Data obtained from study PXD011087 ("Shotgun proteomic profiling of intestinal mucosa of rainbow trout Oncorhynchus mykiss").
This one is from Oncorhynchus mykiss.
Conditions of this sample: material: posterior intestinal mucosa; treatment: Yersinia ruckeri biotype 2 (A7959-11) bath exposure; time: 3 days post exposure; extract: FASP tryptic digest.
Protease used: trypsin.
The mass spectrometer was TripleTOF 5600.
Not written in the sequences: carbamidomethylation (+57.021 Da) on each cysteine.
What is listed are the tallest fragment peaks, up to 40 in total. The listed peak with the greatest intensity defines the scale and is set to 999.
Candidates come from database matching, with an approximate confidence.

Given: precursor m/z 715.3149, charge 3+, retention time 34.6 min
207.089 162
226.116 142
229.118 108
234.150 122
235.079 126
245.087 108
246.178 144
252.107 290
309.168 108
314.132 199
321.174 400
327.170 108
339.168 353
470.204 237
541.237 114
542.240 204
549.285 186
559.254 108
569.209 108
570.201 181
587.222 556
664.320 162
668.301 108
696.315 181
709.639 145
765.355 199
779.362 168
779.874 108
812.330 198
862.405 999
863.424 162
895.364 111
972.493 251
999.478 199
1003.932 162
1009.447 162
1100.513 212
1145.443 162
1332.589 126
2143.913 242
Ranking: {"HNGYDPQTMTHPTDLDSSK": 0.99}
Bonds covered: 11 of 18 | Order taken from the database: G3-D5, P6-Q7, T8-M9, L15-D16, S17-K19
Annotated peaks: 321.174 -> y3, 549.285 -> y5, 664.320 -> y6, 765.355 -> y7, 862.405 -> y8, 999.478 -> y9, 1100.513 -> y10, 1332.589 -> y12, 779.362 -> y14²⁺, 1003.932 -> y18²⁺, 252.107 -> b2, 587.222 -> b5, 812.330 -> b7, 1145.443 -> b10, 542.240 -> y10-NH3²⁺, 235.079 -> b2-NH3, 569.209 -> b5-H2O, 570.201 -> b5-NH3, 895.364 -> b8-H2O, 709.639 -> parent-NH3³⁺, 2143.913 -> parent, 226.116 -> int(PQ), 229.118 -> int(DL), 314.132 -> int(PTD), 559.254 -> int(PQTMT)